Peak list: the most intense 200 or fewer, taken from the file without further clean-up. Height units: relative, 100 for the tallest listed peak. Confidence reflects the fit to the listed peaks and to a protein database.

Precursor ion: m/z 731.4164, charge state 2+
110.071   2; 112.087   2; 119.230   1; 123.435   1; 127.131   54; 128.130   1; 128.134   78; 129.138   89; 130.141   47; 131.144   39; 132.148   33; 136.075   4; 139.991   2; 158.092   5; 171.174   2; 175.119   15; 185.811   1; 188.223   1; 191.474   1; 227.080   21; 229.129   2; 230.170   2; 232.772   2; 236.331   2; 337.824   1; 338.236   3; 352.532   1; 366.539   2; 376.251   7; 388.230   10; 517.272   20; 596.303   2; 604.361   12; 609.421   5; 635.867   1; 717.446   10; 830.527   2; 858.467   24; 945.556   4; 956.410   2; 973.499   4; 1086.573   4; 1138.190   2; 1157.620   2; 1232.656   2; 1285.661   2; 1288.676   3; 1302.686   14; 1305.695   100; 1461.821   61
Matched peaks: 112.087 Imm-R-NH3, 127.131 tag reporter, 128.130 tag reporter, 128.134 tag reporter, 129.138 tag reporter, 130.141 tag reporter, 131.144 tag reporter, 132.148 tag reporter, 158.092 y1-NH3, 175.119 y1, 229.129 y2-NH3, 376.251 b1, 388.230 y4, 517.272 y5, 604.361 b3, 717.446 b4, 830.527 b5, 858.467 y8, 945.556 b6, 973.499 y9, 1086.573 y10, 1461.821 p
Hits:
* [TMTpro]-AIDLIDEAAAR [99%]
Formula: C57[13C]7H109N15[15N]2O21; Theoretical neutral mass: 1460.8159 Da; Error: +1.6 ppm; Bond coverage: 8 of 10; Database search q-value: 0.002; Precursor neutral mass: 1460.818 Da

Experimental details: Enzyme: trypsin. What were the spectra measured on? Orbitrap Exploris 480. Note that fragments of known charge are reported as if singly charged.